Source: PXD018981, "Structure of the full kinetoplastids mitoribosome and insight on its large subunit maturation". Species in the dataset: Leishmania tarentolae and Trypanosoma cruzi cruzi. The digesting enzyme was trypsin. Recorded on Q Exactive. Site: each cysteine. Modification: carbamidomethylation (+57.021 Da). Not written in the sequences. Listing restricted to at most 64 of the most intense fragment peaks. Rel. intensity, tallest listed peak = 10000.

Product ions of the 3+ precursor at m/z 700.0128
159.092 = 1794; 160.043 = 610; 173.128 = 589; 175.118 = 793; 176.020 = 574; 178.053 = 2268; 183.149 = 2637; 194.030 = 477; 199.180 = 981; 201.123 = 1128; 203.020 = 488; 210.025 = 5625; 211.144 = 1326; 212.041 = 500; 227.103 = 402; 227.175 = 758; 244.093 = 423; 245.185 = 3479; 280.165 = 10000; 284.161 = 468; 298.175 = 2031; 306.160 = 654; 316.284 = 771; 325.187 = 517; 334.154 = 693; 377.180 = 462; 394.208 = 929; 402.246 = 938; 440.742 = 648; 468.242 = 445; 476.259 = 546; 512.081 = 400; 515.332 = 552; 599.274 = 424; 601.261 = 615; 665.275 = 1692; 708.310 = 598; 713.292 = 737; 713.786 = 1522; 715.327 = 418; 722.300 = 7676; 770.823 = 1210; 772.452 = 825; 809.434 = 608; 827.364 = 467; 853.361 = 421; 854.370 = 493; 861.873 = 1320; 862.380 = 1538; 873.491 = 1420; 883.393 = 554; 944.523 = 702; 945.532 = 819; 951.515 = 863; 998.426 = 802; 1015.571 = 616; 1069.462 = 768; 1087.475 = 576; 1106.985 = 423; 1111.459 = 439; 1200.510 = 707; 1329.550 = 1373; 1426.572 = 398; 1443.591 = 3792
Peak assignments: 245.19 [y2 +LL] | 334.15 [b2 +WF] | 599.27 [b4 +QH] | 883.39 [b6 +FH] | 998.43 [b7 +D] | 1069.46 [b8 +A] | 1200.51 [b9 +M] | 1329.55 [b10 +E] | 665.28 [b10++] | 1443.59 [b11 +N] | 722.30 [b11++] | 770.82 [b12++ +P] | 827.36 [b13++ +L] | 227.18 [y2-H2O] | 1426.57 [b11-NH3] | 713.29 [b11-H2O++] | 713.79 [b11-NH3++] | 861.87 [b14-H2O++] | 862.38 [b14-NH3++] | 306.16 [a2] | 280.17 [PLS-H2O internal] | 298.18 [PLS internal] | 325.19 [NPL internal] | 159.09 [W immonium]
Candidate: WFQHFHDAMENPLSLLL (high)
Mods: none | Elemental formula: C99H140N24O25S | Theoretical neutral mass: 2097.0142 Da | Mass error: +1.1 ppm | Source protein: Dihydrolipoamide acetyltransferase component of pyruvate dehydrogenase complex (LtaPh_3627200, A0A640KUM4) | Protein positions: 447-463 | Species: Leishmania tarentolae